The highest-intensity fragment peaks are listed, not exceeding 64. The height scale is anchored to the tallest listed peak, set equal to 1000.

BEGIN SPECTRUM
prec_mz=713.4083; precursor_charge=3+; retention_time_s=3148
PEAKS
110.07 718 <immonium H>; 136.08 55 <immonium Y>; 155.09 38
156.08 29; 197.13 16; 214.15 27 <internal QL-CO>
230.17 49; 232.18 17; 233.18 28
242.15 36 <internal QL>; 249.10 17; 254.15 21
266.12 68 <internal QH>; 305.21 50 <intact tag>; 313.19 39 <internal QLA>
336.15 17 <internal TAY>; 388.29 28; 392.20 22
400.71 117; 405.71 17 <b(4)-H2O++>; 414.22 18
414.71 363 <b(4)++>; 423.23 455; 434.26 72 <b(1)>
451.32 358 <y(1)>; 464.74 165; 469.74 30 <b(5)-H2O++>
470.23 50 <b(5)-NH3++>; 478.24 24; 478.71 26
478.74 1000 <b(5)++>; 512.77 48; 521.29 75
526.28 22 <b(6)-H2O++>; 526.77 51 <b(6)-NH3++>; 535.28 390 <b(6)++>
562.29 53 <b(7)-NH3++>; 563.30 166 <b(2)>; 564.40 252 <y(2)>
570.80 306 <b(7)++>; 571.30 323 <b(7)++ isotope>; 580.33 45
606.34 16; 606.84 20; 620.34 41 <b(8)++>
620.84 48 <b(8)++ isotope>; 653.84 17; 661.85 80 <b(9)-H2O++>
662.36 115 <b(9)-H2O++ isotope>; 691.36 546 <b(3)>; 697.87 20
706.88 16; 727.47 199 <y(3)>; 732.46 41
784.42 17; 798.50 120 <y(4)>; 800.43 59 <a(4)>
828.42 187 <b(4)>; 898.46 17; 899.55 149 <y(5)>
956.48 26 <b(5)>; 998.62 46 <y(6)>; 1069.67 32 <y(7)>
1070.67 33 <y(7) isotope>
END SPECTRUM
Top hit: [+304.2071]-EEQHQLAVTAYLK[+304.2071] (prob. 0.99)
Formula: C84[13C]14H158N20[15N]4O28 | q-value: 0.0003 | From protein: Eukaryotic translation initiation factor 3 subunit A (EIF3A, Q14152) | Location: 547-559

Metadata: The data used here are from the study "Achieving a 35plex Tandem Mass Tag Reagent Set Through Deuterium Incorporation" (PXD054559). The analysed material came from Homo sapiens. Sample conditions: material: cells. The enzyme used for digestion was trypsin. Fragmentation by HCD.